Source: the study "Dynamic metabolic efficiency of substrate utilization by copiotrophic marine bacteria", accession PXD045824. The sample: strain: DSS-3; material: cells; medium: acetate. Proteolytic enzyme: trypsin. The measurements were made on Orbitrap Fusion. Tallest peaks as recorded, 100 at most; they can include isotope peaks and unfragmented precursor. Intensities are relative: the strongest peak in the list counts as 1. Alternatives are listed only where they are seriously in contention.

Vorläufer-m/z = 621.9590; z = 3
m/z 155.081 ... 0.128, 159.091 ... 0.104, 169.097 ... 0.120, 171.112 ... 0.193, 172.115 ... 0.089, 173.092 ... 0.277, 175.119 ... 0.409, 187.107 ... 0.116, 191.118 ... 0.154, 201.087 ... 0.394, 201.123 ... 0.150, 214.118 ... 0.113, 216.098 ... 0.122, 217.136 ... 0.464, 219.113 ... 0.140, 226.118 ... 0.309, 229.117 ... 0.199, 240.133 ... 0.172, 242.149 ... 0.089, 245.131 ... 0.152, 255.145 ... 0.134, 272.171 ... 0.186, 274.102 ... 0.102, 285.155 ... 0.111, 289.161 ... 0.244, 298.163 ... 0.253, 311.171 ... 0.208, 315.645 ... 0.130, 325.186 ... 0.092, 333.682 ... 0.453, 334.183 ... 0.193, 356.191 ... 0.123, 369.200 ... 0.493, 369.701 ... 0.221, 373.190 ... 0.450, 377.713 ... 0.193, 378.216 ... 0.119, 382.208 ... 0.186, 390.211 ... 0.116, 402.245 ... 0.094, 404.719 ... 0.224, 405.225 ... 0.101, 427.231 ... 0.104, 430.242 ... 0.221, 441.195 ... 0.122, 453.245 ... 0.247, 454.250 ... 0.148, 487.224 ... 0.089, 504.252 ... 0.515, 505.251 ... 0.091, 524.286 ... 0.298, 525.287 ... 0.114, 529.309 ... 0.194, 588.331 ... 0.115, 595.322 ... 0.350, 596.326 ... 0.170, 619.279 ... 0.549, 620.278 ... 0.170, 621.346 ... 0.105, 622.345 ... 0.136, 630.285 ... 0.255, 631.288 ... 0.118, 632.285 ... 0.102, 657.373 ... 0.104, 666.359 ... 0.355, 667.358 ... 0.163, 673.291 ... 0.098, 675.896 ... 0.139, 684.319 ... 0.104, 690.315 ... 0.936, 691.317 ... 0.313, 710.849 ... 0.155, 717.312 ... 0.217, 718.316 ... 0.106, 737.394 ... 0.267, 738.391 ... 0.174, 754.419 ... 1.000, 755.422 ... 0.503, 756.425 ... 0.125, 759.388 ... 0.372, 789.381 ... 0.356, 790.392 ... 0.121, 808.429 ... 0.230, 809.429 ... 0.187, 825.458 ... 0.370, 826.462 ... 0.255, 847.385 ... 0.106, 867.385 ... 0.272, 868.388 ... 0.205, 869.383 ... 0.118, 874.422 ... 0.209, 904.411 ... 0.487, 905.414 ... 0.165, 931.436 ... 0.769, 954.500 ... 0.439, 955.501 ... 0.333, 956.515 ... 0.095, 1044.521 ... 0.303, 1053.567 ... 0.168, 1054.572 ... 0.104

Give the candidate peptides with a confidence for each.
  MIQMQTNLDVADNSGAR - almost certain, 99%

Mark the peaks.
y1	175.12
int(SGA)	216.10
a2	217.14
b2	245.13
b3	373.19
y4	390.21
y5-NH3	487.22
y5	504.25
y5 iso1	505.25
y6	619.28
y6 iso1	620.28
y7-NH3	673.29
y7	690.32
y7 iso1	691.32
y8	789.38
y8 iso1	790.39
b7	847.39
y9	904.41
y9 iso1	905.41

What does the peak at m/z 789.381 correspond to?
The annotation at m/z 789.381 is y8, which stands for the last 8 residues (VADNSGAR), charge 1+.